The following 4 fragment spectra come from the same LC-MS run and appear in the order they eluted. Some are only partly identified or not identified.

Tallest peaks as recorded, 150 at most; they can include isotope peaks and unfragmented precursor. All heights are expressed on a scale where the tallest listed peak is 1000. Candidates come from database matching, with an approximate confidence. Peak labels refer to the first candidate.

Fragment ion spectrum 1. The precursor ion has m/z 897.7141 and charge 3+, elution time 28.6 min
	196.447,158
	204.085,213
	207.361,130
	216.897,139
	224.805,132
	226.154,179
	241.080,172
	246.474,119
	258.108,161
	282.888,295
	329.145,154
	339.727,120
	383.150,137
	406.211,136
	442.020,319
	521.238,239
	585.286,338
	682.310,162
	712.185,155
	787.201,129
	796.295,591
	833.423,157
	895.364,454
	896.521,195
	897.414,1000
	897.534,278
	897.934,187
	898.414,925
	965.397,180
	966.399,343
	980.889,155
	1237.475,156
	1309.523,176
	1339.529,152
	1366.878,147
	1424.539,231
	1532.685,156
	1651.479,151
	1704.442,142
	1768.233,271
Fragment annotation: nothing assigned
Peptide: unassigned

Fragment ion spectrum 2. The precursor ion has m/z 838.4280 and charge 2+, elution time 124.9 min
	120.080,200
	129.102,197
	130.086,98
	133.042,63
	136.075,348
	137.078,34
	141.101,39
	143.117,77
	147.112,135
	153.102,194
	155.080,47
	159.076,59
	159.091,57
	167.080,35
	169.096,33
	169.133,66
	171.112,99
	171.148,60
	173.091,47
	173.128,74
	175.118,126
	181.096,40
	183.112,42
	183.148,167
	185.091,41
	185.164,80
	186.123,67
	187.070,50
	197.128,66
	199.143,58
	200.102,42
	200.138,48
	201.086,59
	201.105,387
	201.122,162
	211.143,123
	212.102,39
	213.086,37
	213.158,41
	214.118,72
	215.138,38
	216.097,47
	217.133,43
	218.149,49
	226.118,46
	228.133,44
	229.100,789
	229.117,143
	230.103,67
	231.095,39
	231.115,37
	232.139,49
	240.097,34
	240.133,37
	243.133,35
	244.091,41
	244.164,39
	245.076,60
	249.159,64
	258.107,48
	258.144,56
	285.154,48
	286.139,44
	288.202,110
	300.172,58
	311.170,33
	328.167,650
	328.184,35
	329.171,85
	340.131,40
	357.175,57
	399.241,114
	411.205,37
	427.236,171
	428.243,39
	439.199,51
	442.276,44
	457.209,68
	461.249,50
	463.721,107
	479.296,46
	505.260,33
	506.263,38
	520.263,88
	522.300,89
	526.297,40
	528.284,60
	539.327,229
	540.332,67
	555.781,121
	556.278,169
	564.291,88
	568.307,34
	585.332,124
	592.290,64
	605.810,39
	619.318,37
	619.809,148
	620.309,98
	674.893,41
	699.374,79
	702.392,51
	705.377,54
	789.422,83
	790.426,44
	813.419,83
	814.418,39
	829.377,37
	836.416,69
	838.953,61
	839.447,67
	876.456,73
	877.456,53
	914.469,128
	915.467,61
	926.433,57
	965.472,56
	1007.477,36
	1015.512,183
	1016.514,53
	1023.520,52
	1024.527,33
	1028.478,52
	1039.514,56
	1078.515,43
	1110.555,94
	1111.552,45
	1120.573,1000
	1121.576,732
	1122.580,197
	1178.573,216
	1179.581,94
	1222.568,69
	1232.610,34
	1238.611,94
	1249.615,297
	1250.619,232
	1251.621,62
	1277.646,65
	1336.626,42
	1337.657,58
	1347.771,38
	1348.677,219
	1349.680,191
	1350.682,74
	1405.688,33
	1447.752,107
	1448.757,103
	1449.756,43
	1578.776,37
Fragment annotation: nothing assigned
Peptide: unknown

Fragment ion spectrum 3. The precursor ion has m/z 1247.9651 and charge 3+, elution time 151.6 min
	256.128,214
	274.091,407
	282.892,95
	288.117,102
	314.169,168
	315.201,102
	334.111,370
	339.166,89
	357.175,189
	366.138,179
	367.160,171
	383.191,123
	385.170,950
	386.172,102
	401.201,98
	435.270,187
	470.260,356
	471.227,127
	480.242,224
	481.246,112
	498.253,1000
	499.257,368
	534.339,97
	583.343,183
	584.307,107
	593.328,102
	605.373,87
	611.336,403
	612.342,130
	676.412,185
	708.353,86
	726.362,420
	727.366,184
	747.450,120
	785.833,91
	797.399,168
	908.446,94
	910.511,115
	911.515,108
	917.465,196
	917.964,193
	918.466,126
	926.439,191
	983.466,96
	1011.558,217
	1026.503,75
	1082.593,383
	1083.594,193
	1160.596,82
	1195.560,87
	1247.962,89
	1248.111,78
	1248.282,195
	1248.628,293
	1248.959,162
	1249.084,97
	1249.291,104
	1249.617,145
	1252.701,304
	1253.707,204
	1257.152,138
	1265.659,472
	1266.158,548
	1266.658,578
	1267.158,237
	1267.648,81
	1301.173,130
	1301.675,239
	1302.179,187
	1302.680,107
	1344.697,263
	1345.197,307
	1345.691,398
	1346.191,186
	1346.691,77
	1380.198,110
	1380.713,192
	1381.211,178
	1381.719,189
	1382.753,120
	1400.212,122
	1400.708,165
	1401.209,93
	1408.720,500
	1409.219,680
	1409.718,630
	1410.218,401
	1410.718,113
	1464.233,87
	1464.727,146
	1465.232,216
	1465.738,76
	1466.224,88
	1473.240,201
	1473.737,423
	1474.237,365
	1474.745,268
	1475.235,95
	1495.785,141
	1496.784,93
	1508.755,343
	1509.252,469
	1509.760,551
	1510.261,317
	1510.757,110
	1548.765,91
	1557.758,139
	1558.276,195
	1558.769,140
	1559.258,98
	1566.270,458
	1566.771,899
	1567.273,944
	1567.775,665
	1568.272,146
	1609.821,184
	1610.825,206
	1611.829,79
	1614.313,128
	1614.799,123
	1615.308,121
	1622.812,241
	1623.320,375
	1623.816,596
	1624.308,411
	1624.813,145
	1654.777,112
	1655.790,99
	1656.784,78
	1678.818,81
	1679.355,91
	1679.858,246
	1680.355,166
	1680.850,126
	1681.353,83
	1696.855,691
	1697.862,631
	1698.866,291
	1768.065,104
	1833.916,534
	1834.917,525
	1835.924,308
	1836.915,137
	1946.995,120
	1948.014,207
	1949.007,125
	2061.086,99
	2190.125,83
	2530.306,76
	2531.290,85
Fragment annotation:
256.13 → b3
288.12 → int. SAE
314.17 → int. AEL
357.18 → a4
367.16 → b4-18
385.17 → b4
386.17 → b4+i
401.20 → int. SAEL
435.27 → y3
470.26 → a5
471.23 → int. PLME
480.24 → b5-18
481.25 → b5-18+i
498.25 → b5
499.26 → b5+i
534.34 → y4
583.34 → a6
584.31 → int. PLMEL
593.33 → b6-18
605.37 → y5
611.34 → b6
612.34 → b6+i
676.41 → y6
708.35 → b7-18
726.36 → b7
727.37 → b7+i
747.45 → y7
797.40 → b8
910.51 → y8
911.52 → y8+i
917.47 → y17^2
917.96 → y17^2+i
918.47 → y17^2+2i
926.44 → b9
983.47 → b10
1011.56 → y9
1082.59 → y10
1083.59 → y10+i
1160.60 → y21^2
1247.96 → precursor^3
1252.70 → y12
1253.71 → y12+i
1257.15 → y23-17^2
1265.66 → y23^2
1266.16 → y23^2+i
1266.66 → y23^2+2i
1267.16 → y23^2+3i
1301.17 → y24^2
1301.68 → y24^2+i
1302.18 → y24^2+2i
1302.68 → y24^2+3i
1344.70 → y25^2
1345.20 → y25^2+i
1345.69 → y25^2+2i
1346.19 → y25^2+3i
1380.20 → y26^2
1400.21 → y27-17^2
1400.71 → y27-17^2+i
1401.21 → y27-17^2+2i
1408.72 → y27^2
1409.22 → y27^2+i
1409.72 → y27^2+2i
1410.22 → y27^2+3i
1464.23 → y28-18^2
1464.73 → y28-18^2+i
1465.23 → y28-18^2+2i
1465.74 → y28-18^2+3i
1473.24 → y28^2
1473.74 → y28^2+i
1474.24 → y28^2+2i
1474.75 → y28^2+3i
1495.79 → y14
1496.78 → y14+i
1508.76 → y29^2
1509.25 → y29^2+i
1509.76 → y29^2+2i
1510.26 → y29^2+3i
1557.76 → y30-17^2
1566.27 → y30^2
1566.77 → y30^2+i
1567.27 → y30^2+2i
1567.78 → y30^2+3i
1609.82 → y15
1610.83 → y15+i
1611.83 → y15+2i
1614.31 → y31-17^2
1622.81 → y31^2
1623.32 → y31^2+i
1623.82 → y31^2+2i
1624.31 → y31^2+3i
1679.36 → y32^2
1679.86 → y32^2+i
1680.36 → y32^2+2i
1680.85 → y32^2+3i
1696.86 → y16
1697.86 → y16+i
1698.87 → y16+2i
1833.92 → y17
1834.92 → y17+i
1835.92 → y17+2i
1836.92 → y17+3i
1947.00 → y18
1948.01 → y18+i
1949.01 → y18+2i
2530.31 → y23
2531.29 → y23+i
Peptide: PSAELIDAEGASAPLMELLHSNNEGIATYAAAVLFR
Confidence: 0.90
Competing matches: -
Calculated monoisotopic mass: 3740.8720 Da
Bond coverage: 26 of 35

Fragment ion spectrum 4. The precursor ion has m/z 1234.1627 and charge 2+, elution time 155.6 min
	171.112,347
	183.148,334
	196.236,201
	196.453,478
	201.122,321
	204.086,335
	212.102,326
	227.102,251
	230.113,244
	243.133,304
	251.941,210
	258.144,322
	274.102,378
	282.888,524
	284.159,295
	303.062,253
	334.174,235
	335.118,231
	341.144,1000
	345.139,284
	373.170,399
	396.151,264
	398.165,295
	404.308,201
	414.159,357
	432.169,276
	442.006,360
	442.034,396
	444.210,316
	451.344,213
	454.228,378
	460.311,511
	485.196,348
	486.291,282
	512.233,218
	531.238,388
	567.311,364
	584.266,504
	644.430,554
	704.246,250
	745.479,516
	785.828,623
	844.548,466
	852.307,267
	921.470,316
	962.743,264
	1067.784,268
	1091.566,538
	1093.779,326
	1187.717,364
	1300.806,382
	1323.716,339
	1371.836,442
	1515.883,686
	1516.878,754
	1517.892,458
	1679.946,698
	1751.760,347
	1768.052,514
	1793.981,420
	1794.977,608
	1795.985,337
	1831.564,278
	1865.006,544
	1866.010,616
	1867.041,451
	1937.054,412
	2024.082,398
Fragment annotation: nothing assigned
Peptide: no peptide assigned

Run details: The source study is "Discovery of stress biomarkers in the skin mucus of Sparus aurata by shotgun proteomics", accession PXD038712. Species: Sparus aurata. Sample details: material: skin mucus; treatment: hypoxia. Proteolysis: trypsin. Analysis was carried out on Q Exactive.